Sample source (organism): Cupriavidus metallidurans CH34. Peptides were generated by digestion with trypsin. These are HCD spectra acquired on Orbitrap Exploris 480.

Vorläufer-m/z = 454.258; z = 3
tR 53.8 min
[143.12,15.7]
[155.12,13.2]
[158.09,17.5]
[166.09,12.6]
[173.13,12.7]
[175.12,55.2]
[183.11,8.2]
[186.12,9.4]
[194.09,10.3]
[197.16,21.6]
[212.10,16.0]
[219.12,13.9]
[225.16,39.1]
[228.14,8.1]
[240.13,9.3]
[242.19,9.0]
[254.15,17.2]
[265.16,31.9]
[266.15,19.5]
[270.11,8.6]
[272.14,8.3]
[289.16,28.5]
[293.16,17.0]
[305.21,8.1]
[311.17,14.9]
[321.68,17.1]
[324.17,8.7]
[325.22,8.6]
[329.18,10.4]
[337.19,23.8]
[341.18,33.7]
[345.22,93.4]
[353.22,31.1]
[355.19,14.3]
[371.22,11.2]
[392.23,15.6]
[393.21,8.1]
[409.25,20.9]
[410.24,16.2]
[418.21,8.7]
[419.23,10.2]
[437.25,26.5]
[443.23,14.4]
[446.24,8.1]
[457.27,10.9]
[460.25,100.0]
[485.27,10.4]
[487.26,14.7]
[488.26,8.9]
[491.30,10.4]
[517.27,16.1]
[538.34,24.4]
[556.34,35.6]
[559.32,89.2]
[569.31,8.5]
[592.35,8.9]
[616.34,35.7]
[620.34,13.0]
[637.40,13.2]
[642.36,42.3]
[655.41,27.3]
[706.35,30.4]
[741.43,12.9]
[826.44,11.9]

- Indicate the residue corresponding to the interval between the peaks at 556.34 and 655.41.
  The gap amounts to 99.07; the matching residue is valine (V) at residue mass 99.07.

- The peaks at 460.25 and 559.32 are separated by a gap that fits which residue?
  Gap of 99.07 observed, consistent with residue mass 99.07 for valine (V).

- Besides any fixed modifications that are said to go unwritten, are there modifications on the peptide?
  Yes, the peptide carries oxidation on M8 and deamidation on N10.

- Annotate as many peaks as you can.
  158.09 y1-NH3; 175.12 y1; 228.14 GGL internal; 329.18 GGLT internal; 345.22 y3; 393.21 b8-NH3(2+); 443.23 y4-NH3; 460.25 y4; 538.34 b6-H2O; 556.34 b6; 559.32 y5; 637.40 b7-H2O; 642.36 y6-CH4SO; 655.41 b7; 706.35 y6; 741.43 y7-CH4SO

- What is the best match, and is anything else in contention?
  VKGGLTVM[Oxidation]VN[Deamidated]GIR (prob. 99%)

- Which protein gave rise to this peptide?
  30S ribosomal protein S1 (rpsA, Q1LQG8), residues 121 to 133.